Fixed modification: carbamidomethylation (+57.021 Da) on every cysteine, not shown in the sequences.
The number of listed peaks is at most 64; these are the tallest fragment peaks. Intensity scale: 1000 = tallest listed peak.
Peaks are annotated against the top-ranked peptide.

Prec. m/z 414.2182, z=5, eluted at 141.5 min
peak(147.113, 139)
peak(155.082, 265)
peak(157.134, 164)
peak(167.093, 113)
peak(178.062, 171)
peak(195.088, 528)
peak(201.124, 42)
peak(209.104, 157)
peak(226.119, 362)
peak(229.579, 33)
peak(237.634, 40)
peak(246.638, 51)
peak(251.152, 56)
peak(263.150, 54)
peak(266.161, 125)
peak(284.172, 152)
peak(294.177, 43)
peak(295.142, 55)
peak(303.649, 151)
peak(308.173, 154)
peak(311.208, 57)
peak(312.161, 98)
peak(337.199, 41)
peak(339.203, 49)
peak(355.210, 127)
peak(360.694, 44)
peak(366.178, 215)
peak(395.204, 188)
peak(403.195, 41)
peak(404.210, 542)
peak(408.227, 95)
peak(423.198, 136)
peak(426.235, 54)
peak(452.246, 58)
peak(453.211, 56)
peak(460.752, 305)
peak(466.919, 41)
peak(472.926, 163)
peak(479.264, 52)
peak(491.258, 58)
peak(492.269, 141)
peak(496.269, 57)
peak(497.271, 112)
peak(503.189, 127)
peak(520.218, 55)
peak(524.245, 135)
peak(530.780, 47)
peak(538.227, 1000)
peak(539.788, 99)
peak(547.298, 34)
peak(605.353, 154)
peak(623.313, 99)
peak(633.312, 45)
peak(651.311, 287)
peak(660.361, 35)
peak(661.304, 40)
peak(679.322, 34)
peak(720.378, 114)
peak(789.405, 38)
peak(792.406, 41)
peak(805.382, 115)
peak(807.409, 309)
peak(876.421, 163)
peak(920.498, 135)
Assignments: 147.113: y1, 284.172: y2, 355.210: y3, 492.269: y4, 246.638: y4^2+, 605.353: y5, 720.378: y6, 360.694: y6^2+, 807.409: y7, 404.210: y7^2+, 920.498: y8, 460.752: y8^2+, 496.269: y9^2+, 539.788: y10^2+, 660.361: y13^2+, 472.926: y14^3+, 195.088: b2, 308.173: b3, 423.198: b4, 538.227: b5, 651.311: b6, 805.382: b8, 403.195: b8^2+, 876.421: b9, 266.161: y2-H2O, 337.199: y3-H2O, 789.405: y7-H2O, 395.204: y7-H2O^2+, 530.780: y10-H2O^2+, 520.218: b5-H2O, 167.093: a2, 623.313: a6, 155.082: internal-PG, 201.124: internal-LS, 209.104: internal-HA, 226.119: internal-PGA, 251.152: internal-HL, 339.203: internal-LPGA, 366.178: internal-HLD, 426.235: internal-PGALS, 453.211: internal-SDLH, 497.271: internal-PGALSA
Best match: GHLDDLPGALSALSDLHAHK 99%
Matched intensity: 81%
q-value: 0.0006
Order not shown by the fragments: G1-H2

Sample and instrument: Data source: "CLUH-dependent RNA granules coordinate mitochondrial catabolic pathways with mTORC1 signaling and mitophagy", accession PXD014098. The sample is from Mus musculus. Sample details: material: primary hepatocytes; genotype: liver-specific Cluh knockout. Enzymatic digestion was performed using trypsin. How were the spectra acquired? On Q Exactive, using HCD.